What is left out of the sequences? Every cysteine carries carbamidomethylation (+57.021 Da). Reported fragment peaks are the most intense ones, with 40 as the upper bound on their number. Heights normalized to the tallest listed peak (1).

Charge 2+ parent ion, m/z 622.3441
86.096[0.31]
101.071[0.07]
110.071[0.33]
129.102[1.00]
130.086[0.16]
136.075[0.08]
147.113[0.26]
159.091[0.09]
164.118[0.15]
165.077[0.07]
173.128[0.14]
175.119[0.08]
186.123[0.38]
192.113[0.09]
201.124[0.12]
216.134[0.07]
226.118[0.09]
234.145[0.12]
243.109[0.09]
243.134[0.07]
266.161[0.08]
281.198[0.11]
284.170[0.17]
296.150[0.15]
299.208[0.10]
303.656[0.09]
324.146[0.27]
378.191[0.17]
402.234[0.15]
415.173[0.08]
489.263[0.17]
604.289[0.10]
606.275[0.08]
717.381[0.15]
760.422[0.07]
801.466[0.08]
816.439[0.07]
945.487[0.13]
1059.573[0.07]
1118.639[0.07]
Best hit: GKIEVLDSPASK
Chance of being right: 99%
Mass error: -6.7 ppm
Bonds covered: 9 of 11
Identified fragments:
86.096  immonium L/I
129.102  y1-H2O
130.086  y1-NH3
147.113  y1
186.123  b2
216.134  y2-H2O
234.145  y2
281.198  b3-H2O
299.208  b3
402.234  y4
489.263  y5
604.289  y6
717.381  y7
816.439  y8
945.487  y9

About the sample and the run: The study covers Caenorhabditis elegans and Homo sapiens. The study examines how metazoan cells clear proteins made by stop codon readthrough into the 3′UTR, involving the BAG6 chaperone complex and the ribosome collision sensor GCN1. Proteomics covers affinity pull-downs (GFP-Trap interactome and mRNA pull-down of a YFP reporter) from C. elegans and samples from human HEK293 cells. Digest: trypsin. The spectra come from Q Exactive HF, and fragmentation was by HCD.